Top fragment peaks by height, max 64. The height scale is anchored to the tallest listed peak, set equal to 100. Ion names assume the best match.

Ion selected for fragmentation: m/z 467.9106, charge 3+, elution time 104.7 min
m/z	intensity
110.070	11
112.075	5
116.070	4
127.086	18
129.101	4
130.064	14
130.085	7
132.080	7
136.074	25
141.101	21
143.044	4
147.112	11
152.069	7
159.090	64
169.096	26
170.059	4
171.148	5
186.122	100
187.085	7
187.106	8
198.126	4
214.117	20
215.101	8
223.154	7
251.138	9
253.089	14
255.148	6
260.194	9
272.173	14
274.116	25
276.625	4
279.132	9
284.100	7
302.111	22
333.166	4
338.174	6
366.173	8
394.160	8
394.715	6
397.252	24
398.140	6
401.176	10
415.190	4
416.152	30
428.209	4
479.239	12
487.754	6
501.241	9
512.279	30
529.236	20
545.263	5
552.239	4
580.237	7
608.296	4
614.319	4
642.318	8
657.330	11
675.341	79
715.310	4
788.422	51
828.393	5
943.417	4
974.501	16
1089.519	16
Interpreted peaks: 147.112 is y1 +K; 260.194 is y2 +I; 397.252 is y3 +H; 512.279 is y4 +D; 675.341 is y5 +Y; 338.174 is y5^2; 788.422 is y6 +L; 394.715 is y6^2; 974.501 is y7 +W; 487.754 is y7^2; 1089.519 is y8 +D; 545.263 is y8^2; 214.117 is b2 +NV; 428.209 is b4 +VD; 129.101 is y1-H2O; 130.085 is y1-NH3; 657.330 is y5-H2O; 479.239 is y7-NH3^2; 186.122 is a2; 187.106 is VD-CO internal; 215.101 is VD internal; 253.089 is DH internal; 274.116 is DW-CO internal; 302.111 is DW internal; 366.173 is DHI internal; 401.176 is VDW internal; 416.152 is YDH internal; 529.236 is LYDH internal; 110.070 is immonium H; 136.074 is immonium Y; 159.090 is immonium W
Candidate peptides:
  NVVDWLYDHIK (prob. 99%)
PTMs: none
Precursor error: +0.8 ppm
Intensity explained: 72%
Backbone bonds with an ion: 9 of 10
Protein: Hemerythrin family protein (GXM18_00010, A0ABX6J1R2)
Protein positions: 111-121
Organism: Blautia producta
Precursor neutral mass: 1400.710 Da

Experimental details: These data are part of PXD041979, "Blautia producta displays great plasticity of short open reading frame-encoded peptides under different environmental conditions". The biological source of the sample is Blautia producta ATCC 27340 = DSM 2950. Recorded for this sample: strain: DSM 2950; genome: CP039126; material: cells; time: exponential phase; medium: YCFA; extract: low-molecular-weight fraction, basic depletion (ACN/TEAB). Proteolysis was carried out with trypsin. Note that fragmentation was by HCD.